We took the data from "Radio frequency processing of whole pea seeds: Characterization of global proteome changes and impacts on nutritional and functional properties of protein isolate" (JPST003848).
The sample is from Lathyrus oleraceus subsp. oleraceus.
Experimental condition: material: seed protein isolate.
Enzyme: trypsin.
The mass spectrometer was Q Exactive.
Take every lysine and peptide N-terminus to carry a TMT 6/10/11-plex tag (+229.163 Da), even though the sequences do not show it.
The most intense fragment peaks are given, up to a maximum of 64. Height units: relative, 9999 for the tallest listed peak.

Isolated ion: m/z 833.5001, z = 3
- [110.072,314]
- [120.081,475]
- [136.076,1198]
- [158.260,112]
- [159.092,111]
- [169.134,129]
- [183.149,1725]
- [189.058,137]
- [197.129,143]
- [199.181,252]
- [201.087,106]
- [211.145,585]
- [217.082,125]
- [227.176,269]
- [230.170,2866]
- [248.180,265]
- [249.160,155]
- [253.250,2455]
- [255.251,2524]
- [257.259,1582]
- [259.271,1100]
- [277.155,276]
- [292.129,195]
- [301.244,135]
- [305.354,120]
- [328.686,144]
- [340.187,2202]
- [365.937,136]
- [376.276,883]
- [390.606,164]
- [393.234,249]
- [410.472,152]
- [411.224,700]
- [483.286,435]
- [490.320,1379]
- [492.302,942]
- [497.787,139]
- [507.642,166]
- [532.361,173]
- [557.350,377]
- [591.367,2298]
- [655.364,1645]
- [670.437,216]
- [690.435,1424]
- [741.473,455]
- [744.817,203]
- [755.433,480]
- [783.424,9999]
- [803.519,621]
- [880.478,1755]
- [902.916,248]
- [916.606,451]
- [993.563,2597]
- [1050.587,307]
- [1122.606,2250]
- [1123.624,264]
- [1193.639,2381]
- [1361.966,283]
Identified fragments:
- 376.276: y1 +K
- 490.320: y2 +N
- 591.367: y3 +T
- 690.435: y4 +V
- 803.519: y5 +L
- 916.606: y6 +L
- 393.234: b1 +Y
- 492.302: b2 +V
- 655.364: b3 +Y
- 783.424: b4 +Q
- 880.478: b5 +P
- 993.563: b6 +I
- 1122.606: b7 +E
- 1193.639: b8 +A
- 755.433: a4
- 183.149: internal PI-CO
- 199.181: internal LL-CO
- 201.087: internal EA
- 211.145: internal PI
- 227.176: internal LL
- 249.160: internal LY-CO
- 277.155: internal LY
- 292.129: internal YQ
- 340.187: internal PIE
- 411.224: internal PIEA
- 136.076: immonium Y
- 230.170: whole tag
Putative peptide: YVYQPIEALYLLLVTNK, 99%
Theoretical neutral mass: 2497.4602 Da | Precursor error: +7.3 ppm | Matched intensity: 75% | Backbone bonds with an ion: 14 of 16